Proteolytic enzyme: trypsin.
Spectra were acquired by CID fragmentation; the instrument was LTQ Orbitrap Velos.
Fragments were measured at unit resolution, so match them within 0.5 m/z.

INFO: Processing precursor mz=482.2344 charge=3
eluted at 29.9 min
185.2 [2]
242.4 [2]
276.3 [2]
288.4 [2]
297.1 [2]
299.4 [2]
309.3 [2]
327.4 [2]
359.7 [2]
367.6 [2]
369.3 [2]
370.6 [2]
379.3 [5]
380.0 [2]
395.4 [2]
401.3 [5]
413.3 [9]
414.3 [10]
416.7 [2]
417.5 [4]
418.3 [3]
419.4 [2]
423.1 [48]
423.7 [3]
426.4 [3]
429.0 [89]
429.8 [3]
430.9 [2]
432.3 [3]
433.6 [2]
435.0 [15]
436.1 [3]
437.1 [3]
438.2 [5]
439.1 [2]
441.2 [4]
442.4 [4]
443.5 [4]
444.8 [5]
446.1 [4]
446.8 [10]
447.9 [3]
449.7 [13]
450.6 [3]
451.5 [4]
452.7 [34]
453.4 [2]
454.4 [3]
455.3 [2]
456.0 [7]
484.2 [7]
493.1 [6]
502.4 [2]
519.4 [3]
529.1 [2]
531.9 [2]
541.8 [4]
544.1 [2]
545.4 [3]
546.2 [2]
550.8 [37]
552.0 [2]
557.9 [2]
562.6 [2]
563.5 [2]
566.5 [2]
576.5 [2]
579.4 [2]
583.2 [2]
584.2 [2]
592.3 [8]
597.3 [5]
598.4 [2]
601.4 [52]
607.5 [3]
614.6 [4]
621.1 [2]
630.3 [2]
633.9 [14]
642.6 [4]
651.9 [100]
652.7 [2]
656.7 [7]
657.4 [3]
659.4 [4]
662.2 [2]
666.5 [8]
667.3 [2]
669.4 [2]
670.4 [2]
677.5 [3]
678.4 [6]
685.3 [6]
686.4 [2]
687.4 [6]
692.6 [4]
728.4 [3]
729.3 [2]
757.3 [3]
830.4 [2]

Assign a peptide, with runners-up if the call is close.
AATTDEVC[Carbamidomethyl]LAHTR
Reliability: very high, 99%

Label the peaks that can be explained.
413.3 → y3
597.3 → y5
757.3 → y6
429.0 → y7(2+)
550.8 → y9(2+)
601.4 → y10(2+)
651.9 → y11(2+)
435.0 → y11(3+)
598.4 → y5 isotope

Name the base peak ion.
The identity of the m/z 651.9 peak is y11(2+): the last 11 residues (TTDEVCLAHTR), charge 2+.

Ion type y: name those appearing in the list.
y3, y5, y6, y7, y9, y10 and y11.